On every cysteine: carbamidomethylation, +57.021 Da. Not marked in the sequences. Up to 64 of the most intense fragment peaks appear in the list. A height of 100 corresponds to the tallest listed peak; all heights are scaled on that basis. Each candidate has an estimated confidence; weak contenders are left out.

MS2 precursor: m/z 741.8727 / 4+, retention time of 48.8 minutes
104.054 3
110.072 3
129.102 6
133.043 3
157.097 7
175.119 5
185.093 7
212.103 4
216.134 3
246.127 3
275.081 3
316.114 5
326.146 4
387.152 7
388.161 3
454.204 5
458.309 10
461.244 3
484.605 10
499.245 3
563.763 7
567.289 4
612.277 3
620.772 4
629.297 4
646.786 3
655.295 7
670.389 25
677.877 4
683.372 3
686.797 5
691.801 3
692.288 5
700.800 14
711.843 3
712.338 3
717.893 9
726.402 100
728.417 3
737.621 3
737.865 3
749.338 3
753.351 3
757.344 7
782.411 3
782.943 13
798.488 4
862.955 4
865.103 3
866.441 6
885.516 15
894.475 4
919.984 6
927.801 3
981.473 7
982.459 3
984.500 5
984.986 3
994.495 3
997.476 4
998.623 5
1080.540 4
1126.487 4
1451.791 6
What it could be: {"SPSTHKDLMENCIPNNQLSKPDALVR": "99%"}
Molecular formula: C124H206N38O42S2
Monoisotopic mass: 2963.4593 Da
Backbone bonds with an ion: 14 of 25
Organism: Homo sapiens
Measured neutral mass: 2963.462 Da
Residues the ladder does not order: S1-P2, S3-D7, N15-L18, P21-D22, A23-V25
Fragment ions:
y1 +R	175.12
y4 +ALV	458.31
y6 +PD	670.39
y7 +K	798.49
y8 +S	885.52
y12²⁺	677.88
y13 +P	1451.79
y13²⁺	726.40
y13³⁺	484.61
y14²⁺ +I	782.94
y15²⁺ +C	862.96
y16²⁺ +N	919.98
y17²⁺ +E	984.50
b2 +SP	185.09
b7	753.35
b8 +L	866.44
b9 +M	997.48
b9²⁺	499.25
b10²⁺ +E	563.76
b12²⁺ +NC	700.80
b13²⁺ +I	757.34
y13-NH3²⁺	717.89
b11-NH3²⁺	612.28
b12-H2O²⁺	691.80
b12-NH3²⁺	692.29
a2	157.10
parent-NH3⁴⁺	737.62
int. PN	212.10
int. SK	216.13
int. NC	275.08
int. STH	326.15
int. PNNQ	454.20
int. PNNQL	567.29
M immonium	104.05
H immonium	110.07
C(cam) immonium	133.04
parent-NH3⁴⁺ isotope	737.87

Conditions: Sample species: Homo sapiens. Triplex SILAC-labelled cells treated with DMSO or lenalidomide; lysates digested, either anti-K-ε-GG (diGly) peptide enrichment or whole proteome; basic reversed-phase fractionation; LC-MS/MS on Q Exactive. Conditions of this sample: extract: whole proteome; method: triplex SILAC (light/medium/heavy), basic reversed-phase fractionation, Q Exactive; silac mix: light DMSO, medium lenalidomide 1 uM, heavy lenalidomide 10 uM; fraction: 06. Digest: trypsin. Fragmentation was carried out by HCD.